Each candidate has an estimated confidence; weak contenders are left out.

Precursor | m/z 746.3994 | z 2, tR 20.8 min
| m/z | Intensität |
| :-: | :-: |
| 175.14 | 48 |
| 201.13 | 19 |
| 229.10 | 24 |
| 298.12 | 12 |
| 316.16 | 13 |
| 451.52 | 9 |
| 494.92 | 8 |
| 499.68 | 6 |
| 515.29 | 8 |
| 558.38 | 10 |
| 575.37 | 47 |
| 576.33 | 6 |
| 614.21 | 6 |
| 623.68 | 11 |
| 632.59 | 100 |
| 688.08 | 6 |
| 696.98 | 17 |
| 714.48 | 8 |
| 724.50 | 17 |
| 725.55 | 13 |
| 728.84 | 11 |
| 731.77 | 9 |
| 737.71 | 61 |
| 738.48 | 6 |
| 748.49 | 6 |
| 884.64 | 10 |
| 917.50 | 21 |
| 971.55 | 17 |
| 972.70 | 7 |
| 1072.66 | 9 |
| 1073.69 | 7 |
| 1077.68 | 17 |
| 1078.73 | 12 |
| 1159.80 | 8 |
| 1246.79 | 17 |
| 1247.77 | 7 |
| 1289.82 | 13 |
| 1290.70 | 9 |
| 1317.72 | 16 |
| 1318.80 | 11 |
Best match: VESSTSGLRPGFVR, probability 99%
Formula: C64H106N20O21
Calculated monoisotopic mass: 1490.7841 Da
Error: +0.1 ppm
Intensity explained: 72%
Cleavages seen: 7 of 13
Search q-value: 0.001
Source protein: Translation initiation factor IF-2 (infB, B8I6E7)
Organism: Ruminiclostridium cellulolyticum
Order taken from the database: S4-T5, G7-R9, P10-V13
Assignments: y1 at 175.14 | a2 at 201.13 | b2 at 229.10 | b3-H2O at 298.12 | b3 at 316.16 | y8++ at 451.52 | y9++ at 494.92 | y5-NH3 at 558.38 | y5 at 575.37 | y5 13C at 576.33 | y12++ at 632.59 | y13-H2O++ at 688.08 | y13++ at 696.98 | y6-NH3 at 714.48 | precursor-H2O++ at 737.71 | b9 at 917.50 | y9-NH3 at 971.55 | y9-NH3 13C at 972.70 | y10-NH3 at 1072.66 | y10-NH3 13C at 1073.69 | b13 at 1317.72 | b13 13C at 1318.80

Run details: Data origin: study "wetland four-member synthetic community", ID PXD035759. Sample details: organism: Ruminiclostridium cellulolyticum + Desulfovibrio vulgaris + Methanospirillum hungatei + Methanosaeta concilii; strain: H10 + Hildenborough + JF-1 + GP6; material: cells (quad-culture cell pellet); medium: modified VM medium with 10 g/L cellulose. Digestion enzyme: trypsin. Instrument used: LTQ Orbitrap Elite. Fragmentation used: HCD. Fragment tolerance: 0.5 m/z.